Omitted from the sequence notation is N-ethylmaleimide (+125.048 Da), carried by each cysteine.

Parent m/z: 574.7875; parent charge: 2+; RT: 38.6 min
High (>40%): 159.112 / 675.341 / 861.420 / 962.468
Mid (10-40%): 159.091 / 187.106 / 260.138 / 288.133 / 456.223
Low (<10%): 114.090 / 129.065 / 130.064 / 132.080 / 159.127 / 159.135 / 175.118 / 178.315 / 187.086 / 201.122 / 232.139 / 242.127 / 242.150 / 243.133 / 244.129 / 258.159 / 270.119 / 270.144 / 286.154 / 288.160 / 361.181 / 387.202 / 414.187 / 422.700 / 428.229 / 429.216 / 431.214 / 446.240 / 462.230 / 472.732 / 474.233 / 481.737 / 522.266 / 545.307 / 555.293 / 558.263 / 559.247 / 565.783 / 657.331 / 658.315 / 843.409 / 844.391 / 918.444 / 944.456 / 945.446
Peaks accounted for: imm. W at 159.091, a2 at 159.112, y1 at 175.118, b2 at 187.106, internal VT at 201.122, y2 at 232.139, internal WV-CO at 258.159, internal TW-CO at 260.138, b3-H2O at 270.144, internal WV at 286.154, internal TW at 288.133, y3 at 361.181, internal VTW at 387.202, y7-NH3^2 at 422.700, y7^2 at 431.214, a4 at 446.240, b4-H2O at 456.223, y4 at 462.230, y8-H2O^2 at 472.732, b4 at 474.233, y8^2 at 481.737, y9-H2O^2 at 522.266, b5-H2O at 555.293, y5-H2O at 558.263, y5-NH3 at 559.247, prec-H2O^2 at 565.783, y6-H2O at 657.331, y6-NH3 at 658.315, y6 at 675.341, y7-H2O at 843.409, y7-NH3 at 844.391, y7 at 861.420, y8-H2O at 944.456, y8-NH3 at 945.446, y8 at 962.468
Suggested sequence: SVTWVNTEGR
Confidence: 99%
PTMs: none; Elemental formula: C49H77N15O17; Backbone bonds with an ion: 7 of 9; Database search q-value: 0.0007; Precursor neutral mass: 1147.560 Da

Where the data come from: The study's record names Yarrowia lipolytica and Rhodotorula toruloides. Sample conditions: strain: IFO0880; material: cells; method: label-free data-dependent acquisition, Orbitrap Fusion Lumos. The peptides result from digestion with trypsin. Fragmentation type: HCD.